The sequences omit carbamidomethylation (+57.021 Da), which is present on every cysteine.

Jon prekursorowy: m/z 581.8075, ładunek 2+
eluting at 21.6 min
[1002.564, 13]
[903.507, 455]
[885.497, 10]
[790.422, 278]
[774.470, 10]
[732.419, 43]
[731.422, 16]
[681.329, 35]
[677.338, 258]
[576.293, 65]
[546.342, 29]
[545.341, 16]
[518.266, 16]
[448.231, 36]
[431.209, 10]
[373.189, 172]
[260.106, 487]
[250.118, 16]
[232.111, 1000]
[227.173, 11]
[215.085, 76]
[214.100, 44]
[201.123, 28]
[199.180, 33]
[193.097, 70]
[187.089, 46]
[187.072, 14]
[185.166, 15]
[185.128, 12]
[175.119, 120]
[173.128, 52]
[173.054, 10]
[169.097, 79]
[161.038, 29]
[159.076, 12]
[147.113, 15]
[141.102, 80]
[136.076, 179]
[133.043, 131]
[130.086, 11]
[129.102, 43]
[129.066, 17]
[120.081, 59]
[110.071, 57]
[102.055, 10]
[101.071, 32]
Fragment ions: 101.071 (immonium Q), 133.043 (a1), 175.119 (y1), 199.180 (int LL-28), 227.173 (int LL), 232.111 (a2), 260.106 (b2), 373.189 (b3), 431.209 (y3-17), 448.231 (y3), 576.293 (y4), 677.338 (y5), 790.422 (y6), 885.497 (y7-18), 903.507 (y7)
Best candidate: CVLLTQCLR
Assignment confidence: near certain
Modified residues: only the fixed ones | Monoisotopic mass: 1161.5998 Da | Explained intensity: 73% | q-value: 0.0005 | From protein: Talin rod domain-containing protein 1 (TLNRD1, Q9H1K6)

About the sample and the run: The analysed material came from Homo sapiens. Recorded for this sample: strain: HEK293T; material: cell lysate; genotype: transient expression of GFP-TLNRD1; treatment: GFP-TLNRD1 bait; medium: DMEM with 10% fetal bovine serum; extract: GFP-Trap pulldown. Digestion of the proteins employed trypsin. Setup: Orbitrap Fusion Lumos, HCD.